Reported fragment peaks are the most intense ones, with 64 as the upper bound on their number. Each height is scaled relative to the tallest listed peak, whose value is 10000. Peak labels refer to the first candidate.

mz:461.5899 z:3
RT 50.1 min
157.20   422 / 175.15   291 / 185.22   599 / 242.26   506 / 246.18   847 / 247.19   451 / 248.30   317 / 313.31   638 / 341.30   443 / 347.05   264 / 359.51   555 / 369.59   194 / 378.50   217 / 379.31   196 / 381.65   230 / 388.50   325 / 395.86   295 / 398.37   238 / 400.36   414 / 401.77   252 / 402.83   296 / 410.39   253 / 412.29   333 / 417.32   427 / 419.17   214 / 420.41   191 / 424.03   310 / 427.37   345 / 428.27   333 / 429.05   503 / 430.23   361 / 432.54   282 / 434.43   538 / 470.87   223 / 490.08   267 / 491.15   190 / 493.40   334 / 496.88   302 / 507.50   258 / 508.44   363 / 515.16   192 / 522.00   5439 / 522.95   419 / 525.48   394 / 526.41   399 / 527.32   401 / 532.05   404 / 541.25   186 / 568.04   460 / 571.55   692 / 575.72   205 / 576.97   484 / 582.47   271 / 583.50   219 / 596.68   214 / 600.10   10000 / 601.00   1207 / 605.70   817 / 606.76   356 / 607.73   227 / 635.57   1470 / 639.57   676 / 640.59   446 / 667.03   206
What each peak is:
y1 175.15
y10^2 522.00
y12^2 600.10
y13^2 635.57
b2 185.22
b3 242.26
b4 341.30
b5 398.37
Candidate: LAGVGM(ox)VGVVHATR
Reliability: almost certain, 99%
Alternatives: none
Elemental formula: C59H103N19O17S | Calculated monoisotopic mass: 1381.7500 Da | Backbone bonds with an ion: 6 of 13 | Protein match: ATPase (cpaF, A0A6C0UNM1) | Neutral mass: 1381.748 Da | Residues whose order the peaks leave open: M6-T13

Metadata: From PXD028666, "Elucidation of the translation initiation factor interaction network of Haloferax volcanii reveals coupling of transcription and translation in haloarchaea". Taxonomy: Haloferax volcanii. Conditions of this sample: material: cytoplasmic extract, nickel affinity eluate; extract: His6-tag co-affinity isolation, tryptic digest. Protease: trypsin. The spectra come from LTQ Orbitrap Velos, and fragmentation was by CID. Fragment m/z values are accurate only to about 0.5.